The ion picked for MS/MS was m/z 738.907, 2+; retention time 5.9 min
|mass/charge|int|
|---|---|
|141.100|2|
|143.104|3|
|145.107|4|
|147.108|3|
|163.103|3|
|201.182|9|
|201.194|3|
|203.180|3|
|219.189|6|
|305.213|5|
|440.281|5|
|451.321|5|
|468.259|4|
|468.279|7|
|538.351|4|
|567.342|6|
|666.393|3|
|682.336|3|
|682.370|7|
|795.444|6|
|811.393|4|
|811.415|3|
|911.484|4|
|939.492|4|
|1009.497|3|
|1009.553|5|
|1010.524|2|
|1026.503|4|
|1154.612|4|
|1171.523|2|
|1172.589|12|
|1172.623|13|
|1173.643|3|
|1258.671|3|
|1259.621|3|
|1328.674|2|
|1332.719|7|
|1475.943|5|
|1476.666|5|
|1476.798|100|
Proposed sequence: (itraq8)-YVDEQSK(itraq8)
Confidence in the match: very high, 99%
Other contenders: nothing close
Modifications: an iTRAQ 8-plex tag on the N-terminus and an iTRAQ 8-plex tag on K7
Matched intensity: 21%
Bonds covered: 6 of 6
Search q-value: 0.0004
Matched peaks:
tag ion 305.213
a(1) 440.281
y(1) 451.321
b(1) 468.279
y(2) 538.351
b(2) 567.342
b(3) 682.370
y(4) 795.444
b(4) 811.415
b(6)-NH3 1009.497
y(6) 1009.553
b(6) 1026.503

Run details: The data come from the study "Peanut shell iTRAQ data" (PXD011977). The sample comes from Arachis hypogaea. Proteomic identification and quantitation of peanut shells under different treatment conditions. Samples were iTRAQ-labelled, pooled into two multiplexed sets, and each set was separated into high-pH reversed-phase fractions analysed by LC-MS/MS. Conditions of this sample: run type: fraction series; material: shell; extract: high-pH reversed-phase peptide fraction; itraq channels: mixed treatment conditions. The digesting enzyme was trypsin. Measured on TripleTOF 5600.